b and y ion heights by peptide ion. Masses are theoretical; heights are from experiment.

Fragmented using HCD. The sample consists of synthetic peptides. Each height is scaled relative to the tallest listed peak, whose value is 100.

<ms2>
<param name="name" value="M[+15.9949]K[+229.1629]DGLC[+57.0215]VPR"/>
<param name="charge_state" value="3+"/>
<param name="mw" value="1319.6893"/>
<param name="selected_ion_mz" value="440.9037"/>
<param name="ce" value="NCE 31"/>
<mz_array>175.1190 253.1539 266.1390 272.1717 310.6674 339.1781 371.2401 505.3006 531.2708 587.3342 644.3549 677.3490 701.3763 816.4033</mz_array>
<intensity_array>12 4 4 33 8 12 22 9 100 13 11 13 23 16</intensity_array>
<label>"y1" "b2^2" "y4^2" "y2" "b3^2" "b4^2" "y3" "b2" "y4" "y8^2" "y5" "b4" "y6" "y7"</label>
</ms2>

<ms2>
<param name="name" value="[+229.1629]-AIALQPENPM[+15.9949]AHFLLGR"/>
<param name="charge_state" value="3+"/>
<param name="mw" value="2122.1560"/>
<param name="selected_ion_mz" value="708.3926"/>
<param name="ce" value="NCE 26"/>
<mz_array>175.1190 232.1404 301.2073 345.2245 371.7216 407.2401 414.2914 458.3085 480.7578 485.3285 529.2842 586.3057 598.4125 605.3770 699.3533 726.4711 742.4359 759.9005 763.3826 813.4730 819.9247 833.4346 855.4432 889.9767 946.5187 952.5665 960.5084 975.0294 1057.5612 1066.6094 1171.6041 1300.6467 1397.6995</mz_array>
<intensity_array>3 8 3 7 5 2 7 8 1 23 64 28 33 10 47 100 13 7 2 11 2 6 2 7 6 17 4 2 28 21 9 3 10</intensity_array>
<label>"y1" "y2" "b1" "y3" "y6^2" "y7^2" "b2" "y4" "y8^2" "b3" "y9^2" "y10^2" "b4" "y5" "y12^2" "b5" "y6" "b12^2" "y13^2" "y7" "y14^2" "b13^2" "y15^2" "b14^2" "b15^2" "b7" "y8" "b16^2" "y9" "b8" "y10" "y11" "y12"</label>
</ms2>

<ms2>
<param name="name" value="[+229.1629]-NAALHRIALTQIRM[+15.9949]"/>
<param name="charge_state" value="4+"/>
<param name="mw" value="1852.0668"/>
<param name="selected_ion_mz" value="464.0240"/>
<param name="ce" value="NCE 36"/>
<mz_array>166.0532 298.1820 322.1544 335.8767 344.2131 359.5557 368.7188 397.2504 415.2502 430.9330 435.2384 446.7693 486.2874 503.3114 538.8300 559.3292 563.2970 595.3720 599.3714 627.8586 645.8958 664.3447 684.4006 709.9251 736.4304</mz_array>
<intensity_array>3 23 11 15 28 26 3 7 78 15 33 49 64 25 100 5 21 42 17 10 6 12 5 3 4</intensity_array>
<label>"y1" "b6^3" "y2" "b7^3" "b1" "b8^3" "b5^2" "b9^3" "b2" "b10^3" "y3" "b6^2" "b3" "b7^2" "b8^2" "y9^2" "y4" "b9^2" "b4" "y10^2" "b10^2" "y5" "y11^2" "b11^2" "b5"</label>
</ms2>

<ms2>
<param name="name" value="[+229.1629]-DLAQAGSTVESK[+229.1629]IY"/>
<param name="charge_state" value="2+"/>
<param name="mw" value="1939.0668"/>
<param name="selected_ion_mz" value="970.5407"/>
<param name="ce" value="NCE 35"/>
<mz_array>345.1971 458.2812 529.3184 652.4232 657.3769 728.4140 739.4551 785.4355 823.4617 868.4977 872.4675 880.0037 967.5662 973.5152 1068.6139 1072.5836 1155.6459 1201.6262 1212.6674 1283.7045 1288.6582 1411.7631 1482.8002 1595.8842</mz_array>
<intensity_array>100 63 69 13 66 32 34 13 54 18 11 31 9 9 8 7 6 11 21 18 5 9 9 6</intensity_array>
<label>"b1" "b2" "b3" "y3" "b4" "b5" "y4" "b6" "b12^2" "y5" "b7" "b13^2" "y6" "b8" "y7" "b9" "y8" "b10" "y9" "y10" "b11" "y11" "y12" "y13"</label>
</ms2>

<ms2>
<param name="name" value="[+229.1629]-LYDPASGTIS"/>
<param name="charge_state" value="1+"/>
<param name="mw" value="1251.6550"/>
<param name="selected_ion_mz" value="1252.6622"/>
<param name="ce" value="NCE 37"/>
<mz_array>343.2543 506.3176 621.3445 632.3250 718.3973 789.4344 876.4664 933.4879 1034.5356</mz_array>
<intensity_array>32 18 100 1 5 7 4 5 4</intensity_array>
<label>"b1" "b2" "b3" "y7" "b4" "b5" "b6" "b7" "b8"</label>
</ms2>

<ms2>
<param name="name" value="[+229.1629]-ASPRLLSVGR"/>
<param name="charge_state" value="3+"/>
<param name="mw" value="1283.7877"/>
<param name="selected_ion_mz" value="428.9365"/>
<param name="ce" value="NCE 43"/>
<mz_array>175.1190 232.1404 301.2073 321.2003 331.2088 377.7423 388.2393 418.2408 434.2843 449.2851 477.8003 492.8011 527.3345 531.3250 555.8453 644.4090 867.5613 954.5934</mz_array>
<intensity_array>56 17 40 34 15 6 100 68 8 12 20 8 2 44 6 30 1 2</intensity_array>
<label>"y1" "y2" "b1" "b4^2" "y3" "b5^2" "b2" "y4" "b6^2" "y8^2" "b7^2" "y9^2" "b8^2" "y5" "b9^2" "y6" "b6" "b7"</label>
</ms2>

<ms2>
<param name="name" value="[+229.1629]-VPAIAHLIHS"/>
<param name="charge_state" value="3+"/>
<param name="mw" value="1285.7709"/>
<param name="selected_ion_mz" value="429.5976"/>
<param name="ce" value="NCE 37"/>
<mz_array>106.0499 243.1088 303.6715 329.2386 339.1901 356.1928 409.7579 426.2914 466.3000 469.2769 497.3285 606.3358 610.4125 677.3729 681.4497 818.5086</mz_array>
<intensity_array>3 22 5 78 2 7 26 11 5 4 100 5 32 4 64 3</intensity_array>
<label>"y1" "y2" "y5^2" "b1" "y6^2" "y3" "b6^2" "b2" "b7^2" "y4" "b3" "y5" "b4" "y6" "b5" "b6"</label>
</ms2>

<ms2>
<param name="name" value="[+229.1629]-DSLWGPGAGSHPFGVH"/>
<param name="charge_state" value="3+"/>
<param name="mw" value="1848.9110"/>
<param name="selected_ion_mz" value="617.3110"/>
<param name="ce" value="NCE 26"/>
<mz_array>156.0768 255.1452 312.1666 345.1971 419.2037 432.2292 454.7223 483.2330 531.7594 545.3132 556.2878 560.2701 647.8225 693.3467 731.3926 780.3787 788.4140 798.3939 837.4002 847.9280 908.4373 965.4588 1013.5254 1062.5116 1119.5330 1157.5789</mz_array>
<intensity_array>35 4 3 3 9 6 5 5 37 41 43 33 15 10 100 10 70 28 24 65 9 16 6 10 10 9</intensity_array>
<label>"y1" "y2" "y3" "b1" "y8^2" "b2" "y9^2" "y10^2" "y11^2" "b3" "y5" "y12^2" "b11^2" "y6" "b4" "y7" "b5" "b14^2" "y8" "b15^2" "y9" "y10" "b8" "y11" "y12" "b10"</label>
</ms2>

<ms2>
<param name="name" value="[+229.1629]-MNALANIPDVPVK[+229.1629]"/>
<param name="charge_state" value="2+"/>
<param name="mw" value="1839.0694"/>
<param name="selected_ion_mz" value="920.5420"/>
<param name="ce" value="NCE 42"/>
<mz_array>361.2107 376.2757 475.2536 475.3441 546.2907 572.3969 659.3748 671.4653 730.4119 786.4922 844.4548 883.5450 957.5389 996.6291 1169.6187</mz_array>
<intensity_array>38 85 63 10 76 100 55 29 46 2 59 17 10 1 3</intensity_array>
<label>"b1" "y1" "b2" "y2" "b3" "y3" "b4" "y4" "b5" "y5" "b6" "y6" "b7" "y7" "b9"</label>
</ms2>